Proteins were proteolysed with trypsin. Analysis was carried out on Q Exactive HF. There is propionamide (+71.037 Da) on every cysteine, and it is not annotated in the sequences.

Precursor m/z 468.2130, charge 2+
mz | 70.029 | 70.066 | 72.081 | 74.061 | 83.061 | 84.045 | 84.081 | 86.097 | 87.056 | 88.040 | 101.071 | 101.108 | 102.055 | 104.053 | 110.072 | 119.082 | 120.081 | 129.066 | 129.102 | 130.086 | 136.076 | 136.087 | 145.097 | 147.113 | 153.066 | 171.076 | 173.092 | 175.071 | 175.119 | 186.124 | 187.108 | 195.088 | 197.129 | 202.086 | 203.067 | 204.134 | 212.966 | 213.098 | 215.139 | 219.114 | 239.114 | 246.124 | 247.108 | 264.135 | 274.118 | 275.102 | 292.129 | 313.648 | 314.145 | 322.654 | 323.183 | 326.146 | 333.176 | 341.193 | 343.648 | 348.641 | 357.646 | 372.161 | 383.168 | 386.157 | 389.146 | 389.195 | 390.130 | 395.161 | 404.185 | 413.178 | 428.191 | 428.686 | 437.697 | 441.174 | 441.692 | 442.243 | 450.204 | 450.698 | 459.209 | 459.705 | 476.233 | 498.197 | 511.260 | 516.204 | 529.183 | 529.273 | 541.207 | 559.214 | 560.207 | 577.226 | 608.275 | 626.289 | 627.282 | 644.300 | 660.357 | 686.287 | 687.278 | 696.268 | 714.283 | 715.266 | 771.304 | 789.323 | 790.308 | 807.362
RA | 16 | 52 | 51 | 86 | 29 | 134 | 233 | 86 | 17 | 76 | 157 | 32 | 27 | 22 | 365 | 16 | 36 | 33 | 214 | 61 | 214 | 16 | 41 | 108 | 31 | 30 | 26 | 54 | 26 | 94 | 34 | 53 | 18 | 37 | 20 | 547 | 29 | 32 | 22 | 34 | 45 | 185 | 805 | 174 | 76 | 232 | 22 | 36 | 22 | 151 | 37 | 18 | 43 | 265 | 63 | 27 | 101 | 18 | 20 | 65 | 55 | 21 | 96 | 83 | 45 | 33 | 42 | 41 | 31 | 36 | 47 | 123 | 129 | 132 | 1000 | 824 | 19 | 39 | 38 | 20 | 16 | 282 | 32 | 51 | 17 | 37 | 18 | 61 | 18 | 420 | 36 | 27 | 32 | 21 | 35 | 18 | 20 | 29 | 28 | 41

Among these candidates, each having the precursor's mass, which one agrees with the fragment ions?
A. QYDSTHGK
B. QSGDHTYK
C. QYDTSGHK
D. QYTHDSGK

QYDSTHGK, labeled A. Series b and y, matched ions: 12 for A, 5 for B, 10 for C and 9 for D.

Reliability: confident, 99%
Peaks accounted for: 459.21 -> precursor-H2O++ | 459.71 -> precursor-NH3++ | 204.13 -> y2 | 644.30 -> y6 | 110.07 -> H immonium | 529.27 -> y5 | 341.19 -> y3 | 84.08 -> K-NH3 immonium | 275.10 -> b2-NH3 | 136.08 -> Y immonium | 129.10 -> y1-H2O | 264.14 -> a2 | 101.07 -> a1 | 322.65 -> y6++ | 84.05 -> Q-NH3 immonium | 442.24 -> y4 | 147.11 -> y1 | 357.65 -> b6-H2O++ | 390.13 -> b3-NH3 | 186.12 -> y2-H2O | 74.06 -> T immonium | 395.16 -> b7++ | 88.04 -> D immonium | 274.12 -> b2-H2O | 386.16 -> b7-H2O++ | 626.29 -> y6-H2O | 130.09 -> y1-NH3 | 389.15 -> b3-H2O | 175.07 -> internal DS-CO | 195.09 -> internal HG | 239.11 -> internal TH | 404.19 -> y7++ | 807.36 -> y7 | 511.26 -> y5-H2O | 577.23 -> b5-H2O | 323.18 -> y3-H2O | 313.65 -> y6-H2O++ | 441.17 -> internal DSTH | 714.28 -> b6-H2O | 187.11 -> y2-NH3 | 101.11 -> K immonium | 789.32 -> b7 | 292.13 -> b2 | 203.07 -> internal DS | 771.30 -> b7-H2O | 383.17 -> internal STHG | 715.27 -> b6-NH3 | 326.15 -> internal STH